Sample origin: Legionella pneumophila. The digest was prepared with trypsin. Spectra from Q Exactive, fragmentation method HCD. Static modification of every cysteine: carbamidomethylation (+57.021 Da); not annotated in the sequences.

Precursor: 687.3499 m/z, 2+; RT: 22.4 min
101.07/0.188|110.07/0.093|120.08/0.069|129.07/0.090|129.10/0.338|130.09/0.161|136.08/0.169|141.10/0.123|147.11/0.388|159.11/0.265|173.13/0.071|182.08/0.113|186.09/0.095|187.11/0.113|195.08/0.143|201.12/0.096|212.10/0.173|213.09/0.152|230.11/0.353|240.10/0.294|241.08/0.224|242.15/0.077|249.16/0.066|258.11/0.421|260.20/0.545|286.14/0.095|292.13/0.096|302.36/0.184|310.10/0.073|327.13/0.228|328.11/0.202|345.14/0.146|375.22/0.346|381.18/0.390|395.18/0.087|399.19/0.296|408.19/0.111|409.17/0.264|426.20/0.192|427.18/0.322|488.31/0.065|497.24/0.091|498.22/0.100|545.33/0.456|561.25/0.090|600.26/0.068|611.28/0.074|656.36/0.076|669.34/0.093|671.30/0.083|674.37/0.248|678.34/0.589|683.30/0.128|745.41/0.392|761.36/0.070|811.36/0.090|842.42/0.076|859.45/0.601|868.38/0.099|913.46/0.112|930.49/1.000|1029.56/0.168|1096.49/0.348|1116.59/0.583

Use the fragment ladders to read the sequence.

Precursor at m/z 687.3499 and 2+, hence neutral mass 1372.685 Da.

y ions, from the C-terminus, starting at water plus a proton (19.018):
y1 147.11: +128.09 = K
y2 260.20: +113.09 = L/I
y3 375.22: +115.02 = D
y4 488.31: +113.09 = L/I
y5 545.33: +57.02 = G
y6 674.37: +129.04 = E
y7 745.41: +71.04 = A
y8 859.45: +114.04 = N
y9 930.49: +71.04 = A
y10 1029.56: +99.07 = V
y11 1116.59: +87.03 = S
From the last y ion up to MH+: 257.10 = a gap that fits A + W, or C(+57.02) + P, or E + Q (order open)

With a proton (1.007) as the starting point, the b ladder from the N-terminus reads:
b2 258.11: +257.10 = a gap that fits A + W, or C(+57.02) + P, or E + Q (order open)
b3 345.14: +87.03 = S

That gives [257.10 Da]SVANAEGLDLK; these steps do not settle the rest. Any L could be I.

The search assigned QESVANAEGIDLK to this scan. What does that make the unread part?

QE weighs 257.101, for the gap of 257.10.
Whole peptide: calculated 1372.683 Da, measured 1372.685.

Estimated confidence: 0.99
Ions assigned:
  147.11 y1
  260.20 y2
  375.22 y3
  488.31 y4
  545.33 y5
  674.37 y6
  745.41 y7
  859.45 y8
  930.49 y9
  1029.56 y10
  1116.59 y11
  258.11 b2
  345.14 b3
  129.10 y1-18
  130.09 y1-17
  656.36 y6-18
  842.42 y8-17
  913.46 y9-17
  240.10 b2-18
  241.08 b2-17
  327.13 b3-18
  328.11 b3-17
  426.20 b4-18
  427.18 b4-17
  497.24 b5-18
  498.22 b5-17
  611.28 b6-18
  683.30 b7-17
  811.36 b8-18
  868.38 b9-18
  1096.49 b11-18
  101.07 a1
  230.11 a2
  678.34 prec-18^2
  159.11 internal SV-28
  186.09 internal AN
  187.11 internal SV
  286.14 internal GID